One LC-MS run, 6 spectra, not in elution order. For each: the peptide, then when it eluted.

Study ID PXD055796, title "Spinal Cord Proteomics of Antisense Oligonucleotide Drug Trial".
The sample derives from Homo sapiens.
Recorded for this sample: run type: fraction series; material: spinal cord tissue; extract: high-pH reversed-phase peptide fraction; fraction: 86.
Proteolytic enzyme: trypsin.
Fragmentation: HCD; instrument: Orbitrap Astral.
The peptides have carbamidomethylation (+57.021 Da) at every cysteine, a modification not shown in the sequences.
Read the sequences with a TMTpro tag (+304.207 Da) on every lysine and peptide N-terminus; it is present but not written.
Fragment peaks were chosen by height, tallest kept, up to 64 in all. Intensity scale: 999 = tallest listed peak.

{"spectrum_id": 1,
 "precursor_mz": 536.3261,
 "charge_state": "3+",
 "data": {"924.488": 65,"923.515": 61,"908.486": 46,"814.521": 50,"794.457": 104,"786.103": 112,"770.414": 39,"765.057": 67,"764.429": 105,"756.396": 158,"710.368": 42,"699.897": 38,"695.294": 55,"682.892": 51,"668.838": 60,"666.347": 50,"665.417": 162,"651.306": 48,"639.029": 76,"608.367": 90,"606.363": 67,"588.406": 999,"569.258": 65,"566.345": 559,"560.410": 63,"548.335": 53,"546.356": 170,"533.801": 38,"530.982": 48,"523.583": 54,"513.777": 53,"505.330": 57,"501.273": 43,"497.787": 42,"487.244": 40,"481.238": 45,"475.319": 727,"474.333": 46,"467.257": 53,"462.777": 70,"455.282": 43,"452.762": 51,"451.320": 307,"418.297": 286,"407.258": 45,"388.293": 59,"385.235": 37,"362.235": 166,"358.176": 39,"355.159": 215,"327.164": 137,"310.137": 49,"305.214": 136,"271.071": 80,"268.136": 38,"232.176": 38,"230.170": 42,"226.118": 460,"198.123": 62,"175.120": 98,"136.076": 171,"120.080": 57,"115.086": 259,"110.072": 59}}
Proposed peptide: GILPQEVDK - almost certain
Peak identities:
y1: 451.32
y2: 566.35
y3: 665.42
y4: 794.46
b1: 362.24
b2: 475.32
b3: 588.41
y2-H2O: 548.34
a3: 560.41
internal PQ-CO: 198.12
internal PQ: 226.12
internal PQE: 355.16
internal PQEVD: 569.26
whole tag: 305.21
Elution time: 6.8 minutes

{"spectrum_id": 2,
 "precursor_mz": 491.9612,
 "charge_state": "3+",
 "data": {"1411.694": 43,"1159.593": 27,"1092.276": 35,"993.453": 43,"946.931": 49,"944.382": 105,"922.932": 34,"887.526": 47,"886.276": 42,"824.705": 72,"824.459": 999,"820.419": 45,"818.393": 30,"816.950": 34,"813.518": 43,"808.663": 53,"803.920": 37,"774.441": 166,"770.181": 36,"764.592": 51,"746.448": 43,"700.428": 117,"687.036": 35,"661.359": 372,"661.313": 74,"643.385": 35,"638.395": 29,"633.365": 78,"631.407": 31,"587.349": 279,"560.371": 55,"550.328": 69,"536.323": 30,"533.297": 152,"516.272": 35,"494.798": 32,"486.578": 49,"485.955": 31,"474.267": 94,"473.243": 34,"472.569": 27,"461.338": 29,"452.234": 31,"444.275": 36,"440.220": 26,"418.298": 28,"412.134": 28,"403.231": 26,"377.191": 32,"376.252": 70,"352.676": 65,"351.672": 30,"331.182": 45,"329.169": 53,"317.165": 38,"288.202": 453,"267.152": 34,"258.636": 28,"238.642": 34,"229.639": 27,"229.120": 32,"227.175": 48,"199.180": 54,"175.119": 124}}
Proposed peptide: NGGQILIADLR - almost certain
Peak identities:
y1: 175.12
y2: 288.20
y3: 403.23
y4: 474.27
y5: 587.35
y6: 700.43
y7: 813.52
b3: 533.30
b4: 661.36
b5: 774.44
b6: 887.53
b3-NH3: 516.27
a4: 633.37
a5: 746.45
parent-H2O+++: 485.96
Elution time: 7.8 minutes

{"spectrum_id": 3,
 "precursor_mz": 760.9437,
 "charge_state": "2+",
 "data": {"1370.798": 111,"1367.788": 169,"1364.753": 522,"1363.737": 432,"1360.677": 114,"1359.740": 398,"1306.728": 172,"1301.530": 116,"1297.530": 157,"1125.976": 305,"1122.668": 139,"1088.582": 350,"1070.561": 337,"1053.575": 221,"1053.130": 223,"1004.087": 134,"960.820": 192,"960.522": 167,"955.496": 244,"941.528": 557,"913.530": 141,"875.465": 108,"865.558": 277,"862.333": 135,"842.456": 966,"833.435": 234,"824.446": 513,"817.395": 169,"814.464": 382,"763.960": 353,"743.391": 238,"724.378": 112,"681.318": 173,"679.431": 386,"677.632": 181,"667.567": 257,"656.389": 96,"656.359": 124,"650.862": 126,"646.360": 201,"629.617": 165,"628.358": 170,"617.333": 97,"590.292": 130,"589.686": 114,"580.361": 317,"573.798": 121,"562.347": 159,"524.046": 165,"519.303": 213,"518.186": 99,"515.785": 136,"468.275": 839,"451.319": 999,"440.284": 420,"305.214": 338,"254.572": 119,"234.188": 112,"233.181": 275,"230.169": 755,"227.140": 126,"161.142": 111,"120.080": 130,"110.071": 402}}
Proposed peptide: YSTSVVEK - almost certain
Peak identities:
y1: 451.32
y2: 580.36
y3: 679.43
b1: 468.28
b3: 656.36
b4: 743.39
b5: 842.46
b6: 941.53
b7: 1070.56
y2-H2O: 562.35
b5-H2O: 824.45
a1: 440.28
a3: 628.36
a5: 814.46
a6: 913.53
whole tag: 305.21
Elution time: 3.8 minutes

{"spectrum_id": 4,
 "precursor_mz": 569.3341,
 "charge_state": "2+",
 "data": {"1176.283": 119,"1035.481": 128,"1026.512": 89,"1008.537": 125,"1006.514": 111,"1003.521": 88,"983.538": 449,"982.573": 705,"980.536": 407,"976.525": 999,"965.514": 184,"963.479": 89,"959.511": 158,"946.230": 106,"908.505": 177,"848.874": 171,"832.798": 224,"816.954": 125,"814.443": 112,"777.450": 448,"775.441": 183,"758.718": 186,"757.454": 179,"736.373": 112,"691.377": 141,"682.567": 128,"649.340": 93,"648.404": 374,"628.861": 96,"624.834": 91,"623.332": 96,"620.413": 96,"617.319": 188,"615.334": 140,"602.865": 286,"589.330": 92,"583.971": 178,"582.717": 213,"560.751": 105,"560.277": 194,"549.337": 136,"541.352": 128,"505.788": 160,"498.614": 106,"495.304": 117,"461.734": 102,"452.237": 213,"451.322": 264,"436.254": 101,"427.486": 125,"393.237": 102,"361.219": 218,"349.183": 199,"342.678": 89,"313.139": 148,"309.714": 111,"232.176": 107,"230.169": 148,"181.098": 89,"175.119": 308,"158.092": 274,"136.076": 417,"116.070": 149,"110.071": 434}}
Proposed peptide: MIVEVSR - highly likely
Peak identities:
y1: 175.12
y3: 361.22
y5: 589.33
b1: 436.25
b2: 549.34
b3: 648.40
b4: 777.45
y1-NH3: 158.09
a3: 620.41
Elution time: 4.6 minutes

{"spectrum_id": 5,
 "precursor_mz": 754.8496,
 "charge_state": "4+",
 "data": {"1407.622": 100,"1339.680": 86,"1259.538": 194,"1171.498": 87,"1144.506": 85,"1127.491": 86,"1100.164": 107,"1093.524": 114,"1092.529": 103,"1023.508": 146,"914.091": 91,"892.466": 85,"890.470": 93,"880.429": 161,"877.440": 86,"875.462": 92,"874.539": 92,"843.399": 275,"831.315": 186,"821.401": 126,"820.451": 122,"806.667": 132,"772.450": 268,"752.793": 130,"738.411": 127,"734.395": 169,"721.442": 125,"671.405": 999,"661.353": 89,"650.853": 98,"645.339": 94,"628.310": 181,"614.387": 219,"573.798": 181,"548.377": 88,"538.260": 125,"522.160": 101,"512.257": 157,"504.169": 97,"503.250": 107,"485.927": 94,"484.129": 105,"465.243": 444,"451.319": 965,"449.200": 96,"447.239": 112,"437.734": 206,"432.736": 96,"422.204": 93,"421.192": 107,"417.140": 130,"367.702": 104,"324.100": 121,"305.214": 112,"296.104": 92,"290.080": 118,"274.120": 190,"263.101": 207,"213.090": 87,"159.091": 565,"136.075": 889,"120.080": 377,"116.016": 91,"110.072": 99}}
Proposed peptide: CYQSWDDFICYCELTGYK - almost certain
Peak identities:
y1: 451.32
y2: 614.39
y3: 671.41
y4: 772.45
b1: 465.24
b2: 628.31
b4: 843.40
b6: 1144.51
b7: 1259.54
b6-NH3: 1127.49
internal DF: 263.10
internal SW: 274.12
internal CE: 290.08
internal CY-CO: 296.10
internal CY: 324.10
internal WDD: 417.14
internal FIC: 421.19
internal CYC: 484.13
internal SWDD: 504.17
Imm-F: 120.08
Imm-Y: 136.08
Imm-W: 159.09
whole tag: 305.21
Elution time: 13.8 minutes

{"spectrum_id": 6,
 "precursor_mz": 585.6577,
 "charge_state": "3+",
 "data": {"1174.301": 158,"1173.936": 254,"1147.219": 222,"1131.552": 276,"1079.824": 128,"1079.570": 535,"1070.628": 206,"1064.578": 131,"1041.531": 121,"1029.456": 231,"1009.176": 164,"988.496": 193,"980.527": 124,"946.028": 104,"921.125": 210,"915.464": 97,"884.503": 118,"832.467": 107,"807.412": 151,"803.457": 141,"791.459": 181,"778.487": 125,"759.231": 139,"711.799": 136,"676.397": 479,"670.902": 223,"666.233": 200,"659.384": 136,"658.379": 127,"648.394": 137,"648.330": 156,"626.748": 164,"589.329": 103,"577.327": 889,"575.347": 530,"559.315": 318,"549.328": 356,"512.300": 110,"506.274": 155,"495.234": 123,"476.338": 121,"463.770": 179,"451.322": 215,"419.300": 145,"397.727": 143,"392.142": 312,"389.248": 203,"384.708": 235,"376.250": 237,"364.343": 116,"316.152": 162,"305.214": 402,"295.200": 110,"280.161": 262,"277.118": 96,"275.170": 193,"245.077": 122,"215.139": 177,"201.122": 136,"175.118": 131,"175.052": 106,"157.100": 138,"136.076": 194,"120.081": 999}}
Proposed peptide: ANSVFEDLSVTLR - almost certain
Peak identities:
y1: 175.12
y3: 389.25
y5: 575.35
y7: 803.46
y9: 1079.57
b1: 376.25
b3: 577.33
b4: 676.40
y8-NH3: 915.46
b3-H2O: 559.32
b4-H2O: 658.38
a3: 549.33
a4: 648.39
internal FED: 392.14
Imm-F: 120.08
whole tag: 305.21
Elution time: 12.3 minutes